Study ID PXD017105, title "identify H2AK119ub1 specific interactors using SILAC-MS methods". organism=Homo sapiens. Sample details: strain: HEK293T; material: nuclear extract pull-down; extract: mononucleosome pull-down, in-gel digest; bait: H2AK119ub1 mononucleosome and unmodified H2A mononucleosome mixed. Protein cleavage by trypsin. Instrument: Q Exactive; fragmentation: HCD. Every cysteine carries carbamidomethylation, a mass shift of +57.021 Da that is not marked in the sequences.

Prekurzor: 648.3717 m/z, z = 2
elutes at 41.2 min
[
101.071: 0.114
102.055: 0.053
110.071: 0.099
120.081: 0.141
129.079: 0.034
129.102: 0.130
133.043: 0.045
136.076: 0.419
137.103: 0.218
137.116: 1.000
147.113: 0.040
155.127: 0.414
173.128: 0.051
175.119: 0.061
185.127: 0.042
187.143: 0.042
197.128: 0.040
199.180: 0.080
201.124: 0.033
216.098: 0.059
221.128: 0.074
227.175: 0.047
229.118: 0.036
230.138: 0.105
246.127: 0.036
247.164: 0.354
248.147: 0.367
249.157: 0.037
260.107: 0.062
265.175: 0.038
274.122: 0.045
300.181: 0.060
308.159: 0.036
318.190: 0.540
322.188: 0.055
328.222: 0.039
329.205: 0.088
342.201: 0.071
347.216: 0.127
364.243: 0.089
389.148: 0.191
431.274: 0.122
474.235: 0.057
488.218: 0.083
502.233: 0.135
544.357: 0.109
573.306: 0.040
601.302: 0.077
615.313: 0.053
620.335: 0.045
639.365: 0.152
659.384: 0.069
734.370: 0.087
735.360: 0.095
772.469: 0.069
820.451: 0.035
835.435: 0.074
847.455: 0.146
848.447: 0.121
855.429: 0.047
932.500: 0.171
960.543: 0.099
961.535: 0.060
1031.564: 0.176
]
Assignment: QK[Label:13C(6)15N(2)]VCLDIIYK[Label:13C(6)15N(2)]
Match confidence: very high
Other contenders: nothing close
Modified residues: a heavy SILAC label on K2 and a heavy SILAC label on K10; Mass error: -0.1 ppm; Intensity explained: 76%; Bond coverage: 8 of 9; Protein: DNA-dependent protein kinase catalytic subunit (PRKDC, P78527); Observed mass: 1294.729 Da; Order not shown by the fragments: Q1-K2
Ion assignments:
[
101.071: 0.114 a1
102.055: 0.053 ?
110.071: 0.099 ?
120.081: 0.141 ?
129.079: 0.034 ?
129.102: 0.130 ?
133.043: 0.045 Imm-C(cam)
136.076: 0.419 Imm-Y
137.103: 0.218 ?
137.116: 1.000 y1-H2O
147.113: 0.040 ?
155.127: 0.414 y1
173.128: 0.051 ?
175.119: 0.061 ?
185.127: 0.042 ?
187.143: 0.042 ?
197.128: 0.040 ?
199.180: 0.080 internal II-CO
201.124: 0.033 internal LD-CO
216.098: 0.059 ?
221.128: 0.074 ?
227.175: 0.047 internal II
229.118: 0.036 internal LD
230.138: 0.105 ?
246.127: 0.036 internal CL-CO
247.164: 0.354 b2-H2O
248.147: 0.367 b2-NH3
249.157: 0.037 ?
260.107: 0.062 internal VC
265.175: 0.038 b2
274.122: 0.045 internal CL
300.181: 0.060 y2-H2O
308.159: 0.036 ?
318.190: 0.540 y2
322.188: 0.055 ?
328.222: 0.039 ?
329.205: 0.088 ?
342.201: 0.071 internal LDI
347.216: 0.127 b3-NH3
364.243: 0.089 b3
389.148: 0.191 internal CLD
431.274: 0.122 y3
474.235: 0.057 ?
488.218: 0.083 internal VCLD
502.233: 0.135 internal CLDI
544.357: 0.109 y4
573.306: 0.040 ?
601.302: 0.077 ?
615.313: 0.053 ?
620.335: 0.045 b5-NH3
639.365: 0.152 precursor-H2O++
659.384: 0.069 y5
734.370: 0.087 b6-H2O
735.360: 0.095 b6-NH3
772.469: 0.069 y6
820.451: 0.035 ?
835.435: 0.074 ?
847.455: 0.146 b7-H2O
848.447: 0.121 b7-NH3
855.429: 0.047 ?
932.500: 0.171 y7
960.543: 0.099 b8-H2O
961.535: 0.060 b8-NH3
1031.564: 0.176 y8
]